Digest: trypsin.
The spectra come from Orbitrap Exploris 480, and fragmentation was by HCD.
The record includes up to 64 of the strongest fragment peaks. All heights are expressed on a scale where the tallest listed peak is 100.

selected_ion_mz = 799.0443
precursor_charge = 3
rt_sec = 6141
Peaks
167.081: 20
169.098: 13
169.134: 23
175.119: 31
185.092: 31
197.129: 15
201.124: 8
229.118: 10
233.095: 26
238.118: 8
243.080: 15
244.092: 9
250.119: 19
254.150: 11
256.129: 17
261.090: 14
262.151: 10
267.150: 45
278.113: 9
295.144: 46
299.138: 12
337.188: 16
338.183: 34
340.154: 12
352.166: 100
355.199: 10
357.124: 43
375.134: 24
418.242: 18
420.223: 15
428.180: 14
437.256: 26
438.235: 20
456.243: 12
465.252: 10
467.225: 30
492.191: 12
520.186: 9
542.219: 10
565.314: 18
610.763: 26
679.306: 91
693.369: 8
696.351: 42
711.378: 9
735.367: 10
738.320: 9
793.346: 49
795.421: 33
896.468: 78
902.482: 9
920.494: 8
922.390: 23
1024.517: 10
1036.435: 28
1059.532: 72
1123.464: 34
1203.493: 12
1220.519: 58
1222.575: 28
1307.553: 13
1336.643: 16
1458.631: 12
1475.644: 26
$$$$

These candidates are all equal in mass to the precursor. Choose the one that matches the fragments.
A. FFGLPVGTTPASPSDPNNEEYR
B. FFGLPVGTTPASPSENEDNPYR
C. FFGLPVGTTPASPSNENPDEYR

The peptide is FFGLPVGTTPASPSNENPDEYR (C).

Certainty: 0.99
Annotated peaks:
* 175.119 = y1
* 338.183 = y2
* 467.225 = y3
* 679.306 = y5
* 340.154 = y5^2
* 793.346 = y6
* 922.390 = y7
* 1036.435 = y8
* 1123.464 = y9
* 1220.519 = y10
* 610.763 = y10^2
* 1307.553 = y11
* 1475.644 = y13
* 738.320 = y13^2
* 295.144 = b2
* 352.166 = b3
* 465.252 = b4
* 920.494 = b9
* 1203.493 = y10-NH3
* 902.482 = b9-H2O
* 267.150 = a2
* 437.256 = a4
* 167.081 = int(SP-H2O)
* 169.098 = int(PA)
* 169.134 = int(PV-CO)
* 185.092 = int(SP)
* 197.129 = int(PV)
* 238.118 = int(PAS-H2O)
* 244.092 = int(NE)
* 254.150 = int(PVG)
* 256.129 = int(PAS)
* 299.138 = int(PSN)
* 355.199 = int(PVGT)
* 428.180 = int(PSNE)
* 456.243 = int(PVGTT)
* 542.219 = int(PSNEN)
Another precursor seems to contribute: EMNYYTVMFGVSR [z=2] - b2 261.090, y2 262.151, b3 375.134, y4 418.242, y5 565.314, y6 696.351, y7 795.421, y8 896.468, y9 1059.532, y11 1336.643